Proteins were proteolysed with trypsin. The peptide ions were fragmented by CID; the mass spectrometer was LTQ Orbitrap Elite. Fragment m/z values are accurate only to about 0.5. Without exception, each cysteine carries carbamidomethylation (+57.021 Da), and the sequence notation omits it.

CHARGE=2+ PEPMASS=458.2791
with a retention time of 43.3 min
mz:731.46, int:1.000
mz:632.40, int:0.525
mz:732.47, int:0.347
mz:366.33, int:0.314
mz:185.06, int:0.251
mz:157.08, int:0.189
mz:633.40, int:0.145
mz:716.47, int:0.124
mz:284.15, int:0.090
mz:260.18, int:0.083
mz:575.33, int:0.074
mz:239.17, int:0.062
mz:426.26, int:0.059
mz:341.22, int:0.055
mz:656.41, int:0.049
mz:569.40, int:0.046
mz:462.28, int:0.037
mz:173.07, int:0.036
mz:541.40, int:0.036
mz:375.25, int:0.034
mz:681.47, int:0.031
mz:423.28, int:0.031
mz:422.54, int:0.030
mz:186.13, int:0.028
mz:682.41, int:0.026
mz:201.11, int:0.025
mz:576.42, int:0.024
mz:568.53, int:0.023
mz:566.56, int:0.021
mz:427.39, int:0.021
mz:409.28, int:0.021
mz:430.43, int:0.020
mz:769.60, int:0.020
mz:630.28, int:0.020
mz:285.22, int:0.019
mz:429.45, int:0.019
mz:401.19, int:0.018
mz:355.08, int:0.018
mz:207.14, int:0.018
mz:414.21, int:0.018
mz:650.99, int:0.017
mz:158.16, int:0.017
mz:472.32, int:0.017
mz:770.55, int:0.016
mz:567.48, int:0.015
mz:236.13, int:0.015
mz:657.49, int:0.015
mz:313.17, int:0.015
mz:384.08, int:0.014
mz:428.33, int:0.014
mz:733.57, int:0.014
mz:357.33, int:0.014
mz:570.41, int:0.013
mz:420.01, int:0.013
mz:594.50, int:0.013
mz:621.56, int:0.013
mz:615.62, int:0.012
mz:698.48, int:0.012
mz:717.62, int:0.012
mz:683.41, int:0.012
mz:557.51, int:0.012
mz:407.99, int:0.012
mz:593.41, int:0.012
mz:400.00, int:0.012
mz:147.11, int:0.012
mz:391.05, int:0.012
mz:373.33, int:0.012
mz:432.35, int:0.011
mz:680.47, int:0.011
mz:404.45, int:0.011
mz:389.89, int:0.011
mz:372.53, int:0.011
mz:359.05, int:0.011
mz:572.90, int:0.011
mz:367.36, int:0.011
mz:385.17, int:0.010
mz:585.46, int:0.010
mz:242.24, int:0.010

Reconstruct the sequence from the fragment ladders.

Neutral mass 914.544 Da (precursor m/z 458.2791, 2+).

y series, C-terminal end first, starting from the mass of water plus a proton (19.018):
y2 260.18: +241.16 = a gap, perhaps K/Q + L/I
y3 375.25: +115.07 = D
y4 462.28: +87.03 = S
y5 575.33: +113.05 = L/I
y6 632.40: +57.07 = G
y7 731.46: +99.06 = V
Intact peptide (MH+) less the final y ion: 184.09 = a gap, perhaps A + L/I, or P + S

We read the b series from the N-terminus, starting from a proton (1.007):
b2 185.06: +184.05 = a gap, perhaps A + L/I, or P + S
b3 284.15: +99.09 = V
b4 341.22: +57.07 = G
b6 541.40: +200.18 = a gap, perhaps A + E, or L/I + S, or T + V
b7 656.41: +115.01 = D
b8 769.60: +113.19 = L/I
From the last b ion to the whole peptide (MH+ - H2O): 127.94 = K/Q

So far the sequence reads (184.05 Da)VGLSDL(K/Q), with masses in place of the unread parts. Each L may be isoleucine.

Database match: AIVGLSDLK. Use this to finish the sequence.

184.05: AI, 184.121 by calculation
Total: 914.544 Da calculated, 914.544 Da from the precursor.

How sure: 0.99
Ions assigned: y2 (260.18); y3 (375.25); y4 (462.28); y5 (575.33); y6 (632.40); y7 (731.46); y7^2+ (366.33); b2 (185.06); b3 (284.15); b4 (341.22); b6 (541.40); b7 (656.41); b8 (769.60); a2 (157.08); y5 isotope (576.42); y6 isotope (633.40); b7 isotope (657.49); y7 isotope (732.47)